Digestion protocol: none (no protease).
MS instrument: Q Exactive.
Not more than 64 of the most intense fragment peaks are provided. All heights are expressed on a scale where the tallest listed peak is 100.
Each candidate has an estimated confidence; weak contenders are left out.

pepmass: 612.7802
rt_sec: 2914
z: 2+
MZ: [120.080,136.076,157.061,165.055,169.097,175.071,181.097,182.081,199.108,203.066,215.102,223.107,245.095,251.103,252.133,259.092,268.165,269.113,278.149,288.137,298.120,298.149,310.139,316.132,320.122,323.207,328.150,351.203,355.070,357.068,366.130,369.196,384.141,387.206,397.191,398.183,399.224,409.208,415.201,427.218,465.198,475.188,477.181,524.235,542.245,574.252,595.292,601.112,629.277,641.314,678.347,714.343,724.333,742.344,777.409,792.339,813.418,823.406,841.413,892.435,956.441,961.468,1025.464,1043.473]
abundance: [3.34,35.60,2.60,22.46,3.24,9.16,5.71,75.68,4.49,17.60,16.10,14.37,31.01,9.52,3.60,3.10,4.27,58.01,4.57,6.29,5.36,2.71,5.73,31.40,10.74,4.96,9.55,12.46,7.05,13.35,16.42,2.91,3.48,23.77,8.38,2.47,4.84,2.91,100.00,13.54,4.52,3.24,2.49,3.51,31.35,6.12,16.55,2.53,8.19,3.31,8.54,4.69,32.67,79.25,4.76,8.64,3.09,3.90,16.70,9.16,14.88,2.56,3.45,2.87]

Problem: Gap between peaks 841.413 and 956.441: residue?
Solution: Observed 115.028, residue mass 115.027, matched to aspartate (D).

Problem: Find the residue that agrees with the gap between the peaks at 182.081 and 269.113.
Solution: Gap of 87.032 observed, consistent with residue mass 87.032 for serine (S).

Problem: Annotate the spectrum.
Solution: y1 +Y 182.081; y2 +S 269.113; y3 +D 384.141; b2 +M(ox)P 245.095; b3 +A 316.132; b4 +V 415.201; b7 +PTE 742.344; b8 +V 841.413; b9 +D 956.441; b10 +S 1043.473; y2-H2O 251.103; y3-H2O 366.130; y4-H2O 465.198; y7-H2O 792.339; b2-CH4SO 181.097; b3-CH4SO 252.133; b3-H2O 298.120; b4-CH4SO 351.203; b4-H2O 397.191; b6-H2O 595.292; b7-CH4SO 678.347; b7-H2O 724.333; b8-CH4SO 777.409; b8-H2O 823.406; b9-CH4SO 892.435; b10-H2O 1025.464; a3 288.137; a4 387.206; a8 813.418; internal PA 169.097; internal DS-CO 175.071; internal PT 199.108; internal DS 203.066; internal VD 215.102; internal PAV 268.165; internal PTE-H2O 310.139; internal PTE 328.150; internal VPTE 427.218; internal PTEVD 542.245; internal PTEVDS 629.277; imm Y 136.076

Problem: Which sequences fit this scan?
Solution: M(ox)PAVPTEVDSY - very strong, 99%